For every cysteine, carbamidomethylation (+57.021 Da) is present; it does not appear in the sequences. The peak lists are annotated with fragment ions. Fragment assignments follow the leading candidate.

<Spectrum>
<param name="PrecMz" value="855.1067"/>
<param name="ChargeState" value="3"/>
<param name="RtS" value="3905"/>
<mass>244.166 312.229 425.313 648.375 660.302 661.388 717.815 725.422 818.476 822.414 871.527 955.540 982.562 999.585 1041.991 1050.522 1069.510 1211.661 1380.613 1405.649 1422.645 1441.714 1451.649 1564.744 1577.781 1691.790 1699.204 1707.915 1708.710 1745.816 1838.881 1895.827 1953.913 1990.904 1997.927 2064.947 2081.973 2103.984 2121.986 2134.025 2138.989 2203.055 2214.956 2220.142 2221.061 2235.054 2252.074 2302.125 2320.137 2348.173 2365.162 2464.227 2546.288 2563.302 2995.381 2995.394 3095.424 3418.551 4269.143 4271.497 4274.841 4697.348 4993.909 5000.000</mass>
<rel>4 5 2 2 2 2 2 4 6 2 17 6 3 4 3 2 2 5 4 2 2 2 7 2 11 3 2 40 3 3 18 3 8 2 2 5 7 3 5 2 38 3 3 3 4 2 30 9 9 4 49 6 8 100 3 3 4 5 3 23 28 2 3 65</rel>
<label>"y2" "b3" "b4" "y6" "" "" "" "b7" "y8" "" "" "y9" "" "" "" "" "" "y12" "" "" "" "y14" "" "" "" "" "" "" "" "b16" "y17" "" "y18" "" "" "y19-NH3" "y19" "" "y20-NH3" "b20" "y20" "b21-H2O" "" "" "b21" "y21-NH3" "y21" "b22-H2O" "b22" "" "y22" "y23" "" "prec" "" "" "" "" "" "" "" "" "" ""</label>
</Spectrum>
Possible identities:
  VVLLGQDPYHDDGQAHGLAFSVPK | 0.99
Mods: none | Calculated monoisotopic mass: 2562.2867 Da | Precursor mass error: +4.5 ppm | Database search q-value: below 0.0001 | Observed mass: 2562.298 Da | Stretches of unproven order: P8-H10, G13-A15, G17-L18, A19-F20, P23-K24

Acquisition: Origin (species): Adineta vaga. Experimental condition: material: whole animal soluble protein extract. Digestion: trypsin. For these measurements the instrument was timsTOF Pro.